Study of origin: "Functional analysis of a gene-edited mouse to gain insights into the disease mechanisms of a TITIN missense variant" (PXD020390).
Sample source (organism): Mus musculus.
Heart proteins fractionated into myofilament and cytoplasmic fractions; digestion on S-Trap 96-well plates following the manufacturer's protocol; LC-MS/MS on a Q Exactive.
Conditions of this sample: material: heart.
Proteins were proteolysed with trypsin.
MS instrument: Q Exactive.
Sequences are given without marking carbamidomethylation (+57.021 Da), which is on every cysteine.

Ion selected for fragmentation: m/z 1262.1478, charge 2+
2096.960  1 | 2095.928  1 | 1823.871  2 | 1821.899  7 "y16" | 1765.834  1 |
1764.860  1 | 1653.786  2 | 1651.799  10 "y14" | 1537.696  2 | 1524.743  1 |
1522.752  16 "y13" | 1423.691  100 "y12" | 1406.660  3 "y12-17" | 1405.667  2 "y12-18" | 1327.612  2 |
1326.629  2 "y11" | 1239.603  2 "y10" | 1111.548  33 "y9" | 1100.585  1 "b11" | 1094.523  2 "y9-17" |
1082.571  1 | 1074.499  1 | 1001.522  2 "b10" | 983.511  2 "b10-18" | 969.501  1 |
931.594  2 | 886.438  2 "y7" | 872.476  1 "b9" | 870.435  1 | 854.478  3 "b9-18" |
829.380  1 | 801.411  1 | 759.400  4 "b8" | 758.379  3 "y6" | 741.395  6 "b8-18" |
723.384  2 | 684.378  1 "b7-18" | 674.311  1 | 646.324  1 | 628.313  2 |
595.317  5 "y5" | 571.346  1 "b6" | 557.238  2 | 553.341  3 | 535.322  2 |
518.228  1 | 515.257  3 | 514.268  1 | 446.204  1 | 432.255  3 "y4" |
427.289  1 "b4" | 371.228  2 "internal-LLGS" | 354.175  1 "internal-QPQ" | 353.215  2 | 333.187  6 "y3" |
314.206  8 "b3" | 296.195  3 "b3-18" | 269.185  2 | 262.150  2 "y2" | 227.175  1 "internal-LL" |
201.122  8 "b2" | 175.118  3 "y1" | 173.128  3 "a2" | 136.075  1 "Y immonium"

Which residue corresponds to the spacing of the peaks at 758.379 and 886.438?
The two peaks differ by 128.059; this matches glutamine (Q), residue mass 128.059.

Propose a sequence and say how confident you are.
{"SLLLGSMGLEVPSQPQQYYVASR": 0.99}

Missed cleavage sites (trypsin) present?
It has none.

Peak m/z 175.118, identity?
m/z 175.118, ion y1, the last residue (R), charge 1+.